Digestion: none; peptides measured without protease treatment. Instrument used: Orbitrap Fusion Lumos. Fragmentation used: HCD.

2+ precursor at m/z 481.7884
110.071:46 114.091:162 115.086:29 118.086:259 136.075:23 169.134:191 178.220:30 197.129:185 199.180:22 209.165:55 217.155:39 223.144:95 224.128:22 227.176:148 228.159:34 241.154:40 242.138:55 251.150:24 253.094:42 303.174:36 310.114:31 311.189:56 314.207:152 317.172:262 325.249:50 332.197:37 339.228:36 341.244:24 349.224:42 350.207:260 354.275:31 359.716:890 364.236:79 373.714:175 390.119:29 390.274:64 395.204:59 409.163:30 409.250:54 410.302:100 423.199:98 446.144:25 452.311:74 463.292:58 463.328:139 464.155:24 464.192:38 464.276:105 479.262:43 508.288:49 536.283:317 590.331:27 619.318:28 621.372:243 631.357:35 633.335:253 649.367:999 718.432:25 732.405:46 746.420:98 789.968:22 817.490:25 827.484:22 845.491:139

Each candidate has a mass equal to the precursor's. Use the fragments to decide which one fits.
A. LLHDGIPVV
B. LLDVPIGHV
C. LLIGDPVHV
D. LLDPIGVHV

LLHDGIPVV (A). How many b and y ions does each candidate match? 11 for A, 5 for B, 3 for C and 5 for D.

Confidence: 0.99
Fragment annotation:
* 110.07 = immonium H
* 118.09 = y1
* 199.18 = a2
* 209.17 = b2-H2O
* 217.16 = y2
* 227.18 = b2
* 310.11 = int. HDG
* 314.21 = y3
* 364.24 = b3
* 373.71 = b7++
* 423.20 = int. LHDG
* 479.26 = b4
* 508.29 = a5
* 536.28 = b5
* 621.37 = a6
* 631.36 = b6-H2O
* 649.37 = b6
* 746.42 = b7
* 817.49 = a8
* 827.48 = b8-H2O
* 845.49 = b8